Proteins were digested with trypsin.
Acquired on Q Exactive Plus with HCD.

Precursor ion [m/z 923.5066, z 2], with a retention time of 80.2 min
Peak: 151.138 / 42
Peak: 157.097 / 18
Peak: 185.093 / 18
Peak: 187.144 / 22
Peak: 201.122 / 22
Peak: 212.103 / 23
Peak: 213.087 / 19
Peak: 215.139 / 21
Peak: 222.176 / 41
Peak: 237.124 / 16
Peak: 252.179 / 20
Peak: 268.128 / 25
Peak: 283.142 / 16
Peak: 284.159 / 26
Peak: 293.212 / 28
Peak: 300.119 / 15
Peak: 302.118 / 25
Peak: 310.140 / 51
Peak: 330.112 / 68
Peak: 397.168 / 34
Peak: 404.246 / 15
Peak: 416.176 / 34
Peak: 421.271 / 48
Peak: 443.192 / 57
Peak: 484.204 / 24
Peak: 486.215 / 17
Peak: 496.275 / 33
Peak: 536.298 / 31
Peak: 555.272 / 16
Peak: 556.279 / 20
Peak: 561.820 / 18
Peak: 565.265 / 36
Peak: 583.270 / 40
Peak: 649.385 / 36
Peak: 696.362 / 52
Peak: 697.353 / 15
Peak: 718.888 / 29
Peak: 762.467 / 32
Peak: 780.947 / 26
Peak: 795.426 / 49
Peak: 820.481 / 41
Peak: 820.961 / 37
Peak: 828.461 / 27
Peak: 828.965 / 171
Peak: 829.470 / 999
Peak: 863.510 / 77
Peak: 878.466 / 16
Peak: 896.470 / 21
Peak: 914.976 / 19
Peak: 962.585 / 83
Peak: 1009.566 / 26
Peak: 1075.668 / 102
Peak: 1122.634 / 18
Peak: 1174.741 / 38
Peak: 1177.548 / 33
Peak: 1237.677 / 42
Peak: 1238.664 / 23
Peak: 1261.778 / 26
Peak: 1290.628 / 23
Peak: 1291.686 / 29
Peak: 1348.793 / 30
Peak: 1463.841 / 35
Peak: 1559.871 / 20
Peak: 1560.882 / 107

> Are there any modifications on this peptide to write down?
Yes. What should be reported: a SILAC label on K18.

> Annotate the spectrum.
151.138,y1
222.176,y2
293.212,y3
421.271,y4
536.298,y5
649.385,y6
762.467,y7
863.510,y8
962.585,y9
1075.668,y10
1174.741,y11
1261.778,y12
1348.793,y13
1463.841,y14
1560.882,y15
780.947,y15++
829.470,y16++
404.246,y4-NH3
820.961,y16-NH3++
268.128,b3-H2O
157.097,SP-CO internal
185.093,SP internal
187.144,TL-CO internal
201.122,VT internal
213.087,PD internal
215.139,TL internal
300.119,PDS internal
310.140,PPD internal
484.204,PPDSS internal
583.270,PPDSSV internal

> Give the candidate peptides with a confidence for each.
TSPPDSSVIVTLLDQAAK[+4.0251]
How sure: 0.99

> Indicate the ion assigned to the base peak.
You are looking at y16++ at m/z 829.470, which corresponds to the last 16 residues (PPDSSVIVTLLDQAAK), charge 2+.

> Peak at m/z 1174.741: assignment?
Peak at m/z 1174.741, assigned y11: the last 11 residues (VIVTLLDQAAK), charge 1+.